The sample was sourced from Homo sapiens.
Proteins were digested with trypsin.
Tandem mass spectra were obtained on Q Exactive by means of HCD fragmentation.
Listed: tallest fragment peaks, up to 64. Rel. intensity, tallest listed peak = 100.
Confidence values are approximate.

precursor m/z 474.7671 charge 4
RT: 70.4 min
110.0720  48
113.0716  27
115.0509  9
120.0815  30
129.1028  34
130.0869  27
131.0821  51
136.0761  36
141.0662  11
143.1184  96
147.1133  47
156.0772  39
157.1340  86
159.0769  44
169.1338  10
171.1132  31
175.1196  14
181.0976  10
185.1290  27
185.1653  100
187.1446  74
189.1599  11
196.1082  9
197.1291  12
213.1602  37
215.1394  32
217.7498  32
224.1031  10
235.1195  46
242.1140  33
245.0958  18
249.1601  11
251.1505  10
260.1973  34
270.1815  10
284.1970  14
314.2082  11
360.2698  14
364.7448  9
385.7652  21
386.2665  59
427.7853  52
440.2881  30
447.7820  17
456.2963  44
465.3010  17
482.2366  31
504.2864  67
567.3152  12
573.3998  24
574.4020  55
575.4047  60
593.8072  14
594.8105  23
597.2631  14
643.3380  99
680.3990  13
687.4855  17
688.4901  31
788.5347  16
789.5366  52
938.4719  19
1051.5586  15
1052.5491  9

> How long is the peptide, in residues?
16 residues.

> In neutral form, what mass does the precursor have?
Using (m/z − 1.00728) × 4, the mass is 1895.039 Da.

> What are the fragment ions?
{"110.0720": "immonium H", "136.0761": "immonium Y", "175.1196": "y1", "185.1653": "a2", "213.1602": "b2", "284.1970": "b3", "482.2366": "y4", "594.8105": "y9++", "597.2631": "y5", "643.3380": "y10++", "938.4719": "y7", "1051.5586": "y8"}

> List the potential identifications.
LVAIVDPHIK(gg)VDSGYR
Reliability: 90%

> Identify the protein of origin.
Neutral alpha-glucosidase AB (GANAB, Q14697), residues 463 to 478.